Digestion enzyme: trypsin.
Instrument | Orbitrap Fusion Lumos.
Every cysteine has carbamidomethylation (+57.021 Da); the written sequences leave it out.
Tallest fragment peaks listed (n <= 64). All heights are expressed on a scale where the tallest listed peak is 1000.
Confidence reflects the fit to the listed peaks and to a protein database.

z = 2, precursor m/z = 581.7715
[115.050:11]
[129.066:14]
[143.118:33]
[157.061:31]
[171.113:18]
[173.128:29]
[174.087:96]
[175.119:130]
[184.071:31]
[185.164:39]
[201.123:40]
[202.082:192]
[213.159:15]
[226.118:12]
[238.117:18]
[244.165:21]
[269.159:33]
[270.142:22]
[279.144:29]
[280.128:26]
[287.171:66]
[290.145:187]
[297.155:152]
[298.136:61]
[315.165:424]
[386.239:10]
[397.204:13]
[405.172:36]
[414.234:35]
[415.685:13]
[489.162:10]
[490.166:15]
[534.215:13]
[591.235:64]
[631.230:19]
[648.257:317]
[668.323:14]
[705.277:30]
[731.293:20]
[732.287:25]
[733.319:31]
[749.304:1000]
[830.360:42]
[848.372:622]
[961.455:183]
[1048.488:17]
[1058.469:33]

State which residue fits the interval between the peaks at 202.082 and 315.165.
The spacing comes out at 113.083. That corresponds to leucine or isoleucine (L/I), residue mass 113.084.

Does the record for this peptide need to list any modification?
No modifications to list.

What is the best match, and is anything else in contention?
NSLVTGGEDDR (0.99)

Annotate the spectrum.
175.119 → y1
290.145 → y2
405.172 → y3
534.215 → y4
591.235 → y5
648.257 → y6
749.304 → y7
848.372 → y8
961.455 → y9
1048.488 → y10
202.082 → b2
315.165 → b3
414.234 → b4
631.230 → y6-NH3
731.293 → y7-H2O
830.360 → y8-H2O
415.685 → y8-H2O^2+
184.071 → b2-H2O
297.155 → b3-H2O
298.136 → b3-NH3
397.204 → b4-NH3
174.087 → a2
287.171 → a3
386.239 → a4
115.050 → int. GG
173.128 → int. SL-CO
185.164 → int. LV-CO
201.123 → int. SL
213.159 → int. LV

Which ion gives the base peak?
The peak at m/z 749.304 is the ion y7, which here means the last 7 residues (TGGEDDR), charge 1+.

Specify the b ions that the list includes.
b2, b3 and b4.

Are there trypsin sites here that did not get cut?
None present.